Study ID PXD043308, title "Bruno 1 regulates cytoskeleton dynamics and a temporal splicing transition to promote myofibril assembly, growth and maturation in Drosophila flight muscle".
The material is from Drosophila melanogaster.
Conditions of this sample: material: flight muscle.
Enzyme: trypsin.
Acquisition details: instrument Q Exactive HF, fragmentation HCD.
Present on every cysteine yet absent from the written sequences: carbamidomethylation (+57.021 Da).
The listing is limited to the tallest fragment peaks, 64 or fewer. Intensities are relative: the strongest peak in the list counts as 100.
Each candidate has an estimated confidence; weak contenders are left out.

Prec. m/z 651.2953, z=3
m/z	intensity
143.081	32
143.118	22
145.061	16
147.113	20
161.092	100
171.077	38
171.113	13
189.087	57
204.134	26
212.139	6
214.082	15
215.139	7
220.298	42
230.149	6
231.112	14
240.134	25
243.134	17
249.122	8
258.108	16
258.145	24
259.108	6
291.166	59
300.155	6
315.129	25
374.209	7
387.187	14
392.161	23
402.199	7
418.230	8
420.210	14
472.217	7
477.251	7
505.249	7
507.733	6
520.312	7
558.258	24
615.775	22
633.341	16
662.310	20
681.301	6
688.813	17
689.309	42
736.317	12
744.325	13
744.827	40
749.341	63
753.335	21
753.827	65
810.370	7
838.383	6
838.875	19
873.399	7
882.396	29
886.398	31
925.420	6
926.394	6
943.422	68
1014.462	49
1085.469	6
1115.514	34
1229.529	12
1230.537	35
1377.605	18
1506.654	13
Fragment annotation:
147.113  y1 +K
204.134  y2 +G
291.166  y3 +S
420.210  y4 +E
662.310  y6 +NQ
749.341  y7 +S
886.398  y8 +H
943.422  y9 +G
472.217  y9 2+
1014.462  y10 +A
507.733  y10 2+
1115.514  y11 +T
558.258  y11 2+
1230.537  y12 +N[Deamidated]
615.775  y12 2+
1377.605  y13 +F
689.309  y13 2+
1506.654  y14 +E
753.827  y14 2+
810.370  y15 2+ +I
838.875  y16 2+ +G
882.396  y17 2+ +S
189.087  b2 +TS
402.199  y4-H2O
925.420  y9-H2O
926.394  y9-NH3
744.827  y14-H2O 2+
873.399  y17-H2O 2+
171.077  b2-H2O
258.108  b3-H2O
315.129  b4-H2O
161.092  a2
143.118  GI-CO internal
145.061  SG internal
171.113  GI internal
215.139  IE-CO internal
240.134  SGI-H2O internal
243.134  IE internal
258.145  SGI internal
300.155  GIE internal
387.187  SGIE internal
Proposed peptides:
- TSSGIEFN[Deamidated]TAGHSNQESGK 99%
Modifications: deamidation on N8
Theoretical neutral mass: 1950.8555 Da
Precursor error: +4.4 ppm
Share of listed intensity explained: 79%
Bonds covered: 16 of 18
Protein: Voltage-dependent anion-selective channel (porin, Q94920)
Protein positions: 34-52
Organism: Drosophila melanogaster
Stretches of unproven order: T1-S2, N14-Q15